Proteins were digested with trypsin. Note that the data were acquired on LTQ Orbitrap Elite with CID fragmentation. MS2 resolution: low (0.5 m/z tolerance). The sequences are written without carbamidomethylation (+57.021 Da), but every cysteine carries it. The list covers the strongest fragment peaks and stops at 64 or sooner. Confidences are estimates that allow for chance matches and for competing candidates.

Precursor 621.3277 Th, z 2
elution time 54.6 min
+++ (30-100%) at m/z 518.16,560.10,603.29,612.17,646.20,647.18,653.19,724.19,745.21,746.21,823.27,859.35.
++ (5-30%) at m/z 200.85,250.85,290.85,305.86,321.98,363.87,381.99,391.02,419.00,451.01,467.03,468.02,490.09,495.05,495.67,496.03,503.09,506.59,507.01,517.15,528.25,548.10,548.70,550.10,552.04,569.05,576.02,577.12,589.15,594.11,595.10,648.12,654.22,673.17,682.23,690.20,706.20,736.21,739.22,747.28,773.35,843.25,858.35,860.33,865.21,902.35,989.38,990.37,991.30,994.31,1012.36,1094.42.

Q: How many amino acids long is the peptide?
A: The peptide is 11 residues long.

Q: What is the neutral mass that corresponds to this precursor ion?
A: (m/z − 1.00728) × 2 = 1240.641 Da.

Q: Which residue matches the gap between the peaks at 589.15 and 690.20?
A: Peak-to-peak difference 101.05; matches threonine (T), residue mass 101.05.

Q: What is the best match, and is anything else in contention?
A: AAYIVATTEFR
Estimated probability: 0.99

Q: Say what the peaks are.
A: y2 = 321.98 | y3 = 451.01 | y4 = 552.04 | y5 = 653.19 | y6 = 724.19 | y7 = 823.27 | y9 2+ = 550.10 | b3 = 305.86 | b4 = 419.00 | b5 = 518.16 | b6 = 589.15 | b7 = 690.20 | y6-H2O = 706.20 | b8-H2O = 773.35 | b9-H2O = 902.35 | a4 = 391.02 | p-H2O 2+ = 612.17 | y5 13C = 654.22

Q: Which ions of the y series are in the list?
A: y2, y3, y4, y5, y6, y7 and y9.

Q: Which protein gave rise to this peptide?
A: L-fucose mutarotase (GGE66_002447, A0A7Z0E5H0, Rhizobium leguminosarum), residues 118 to 128; number of other genes with the same peptide: 1.